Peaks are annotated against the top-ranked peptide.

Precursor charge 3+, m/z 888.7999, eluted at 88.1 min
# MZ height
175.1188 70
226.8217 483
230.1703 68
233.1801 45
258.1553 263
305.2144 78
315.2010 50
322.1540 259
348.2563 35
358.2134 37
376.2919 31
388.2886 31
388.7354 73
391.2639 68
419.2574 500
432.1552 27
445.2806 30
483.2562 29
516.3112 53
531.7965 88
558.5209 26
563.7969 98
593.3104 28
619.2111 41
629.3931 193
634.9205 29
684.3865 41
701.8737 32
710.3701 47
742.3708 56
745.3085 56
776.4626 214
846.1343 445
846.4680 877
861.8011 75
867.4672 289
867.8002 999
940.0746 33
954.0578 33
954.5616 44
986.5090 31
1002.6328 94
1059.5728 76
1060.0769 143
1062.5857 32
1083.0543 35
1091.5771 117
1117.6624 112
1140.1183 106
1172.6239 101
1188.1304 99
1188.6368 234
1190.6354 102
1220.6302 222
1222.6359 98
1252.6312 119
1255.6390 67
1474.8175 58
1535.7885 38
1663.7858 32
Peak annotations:
m/z 175.1188: y1+ +R
m/z 322.1540: y2+ +M[Oxidation]
m/z 419.2574: b1+ +[TMTpro]-N
m/z 516.3112: b2+ +P
m/z 629.3931: b3+ +L
m/z 776.4626: b4+ +F
m/z 1002.6328: b6+ +LL
m/z 1117.6624: b7+ +D
m/z 1474.8175: b10+ +EID
m/z 954.0578: b11++ +K[TMTpro]
m/z 258.1553: y2-CH4SO+
m/z 1062.5857: b13-NH3++
m/z 391.2639: a1+
m/z 867.4672: precursor-CH4SO+++
m/z 358.2134: internal-PLF
m/z 305.2144: tag ion
m/z 954.5616: b11++ isotope
Possible identities:
1. [TMTpro]-NPLFLLDEIDK[TMTpro]M[Oxidation]SSDM[Oxidation]R, very high
Precursor mass error: -0.6 ppm; Cleavages seen: 10 of 16; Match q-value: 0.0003; Residues the ladder does not order: E8-D10, M12-D15

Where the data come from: Enzyme: trypsin. Instrument used: Orbitrap Fusion Lumos.